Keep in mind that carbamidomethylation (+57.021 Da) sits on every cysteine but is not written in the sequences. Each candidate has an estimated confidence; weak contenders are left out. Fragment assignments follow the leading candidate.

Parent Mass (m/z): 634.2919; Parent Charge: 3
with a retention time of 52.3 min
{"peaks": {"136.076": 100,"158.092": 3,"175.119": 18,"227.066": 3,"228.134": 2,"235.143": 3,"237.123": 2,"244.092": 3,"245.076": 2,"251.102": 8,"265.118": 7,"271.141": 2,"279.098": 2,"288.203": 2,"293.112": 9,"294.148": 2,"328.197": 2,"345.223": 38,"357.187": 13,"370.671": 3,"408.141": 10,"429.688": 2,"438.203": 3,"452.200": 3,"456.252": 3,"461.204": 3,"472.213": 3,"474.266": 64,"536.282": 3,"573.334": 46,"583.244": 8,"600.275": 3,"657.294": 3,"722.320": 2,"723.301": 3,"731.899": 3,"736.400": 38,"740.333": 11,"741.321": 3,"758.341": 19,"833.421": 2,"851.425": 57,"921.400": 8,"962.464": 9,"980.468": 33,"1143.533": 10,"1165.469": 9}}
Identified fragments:
ion	m/z
y1	175.12
y2	288.20
y3	345.22
y4	474.27
y5	573.33
y6	736.40
y7	851.43
y8	980.47
y9	1143.53
b2	357.19
b3	472.21
b4	600.28
b5	657.29
b6	758.34
b7	921.40
b7++	461.20
b9	1165.47
b9++	583.24
y1-NH3	158.09
y3-NH3	328.20
y4-H2O	456.25
y7-H2O	833.42
y8-H2O	962.46
b6-H2O	740.33
b6-NH3	741.32
b6-H2O++	370.67
b7-H2O++	452.20
internal ED-H2O	227.07
internal TY-CO	237.12
internal DQ	244.09
internal ED	245.08
internal DY-CO	251.10
internal TY	265.12
internal DY	279.10
internal YE	293.11
internal YED	408.14
imm Y	136.08
Possible identities:
- NK[GG]DQGTYEDYVEGLR, 0.99
Modified residues: a diglycine remnant of ubiquitin on K2 | Calculated mass: 1899.8599 Da | Mass error: -3.2 ppm | Cleavages seen: 13 of 14 | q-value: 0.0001 | Protein match: Myosin light polypeptide 6 (Myl6, Q60605) | Observed mass: 1899.854 Da | Order not shown by the fragments: N1-K2

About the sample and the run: Taxon: Mus musculus. Conditions of this sample: material: macrophages; treatment: vehicle (PBS); extract: K-ε-GG ubiquitin remnant peptide enrichment. Protease: trypsin. Measured on Q Exactive (HCD).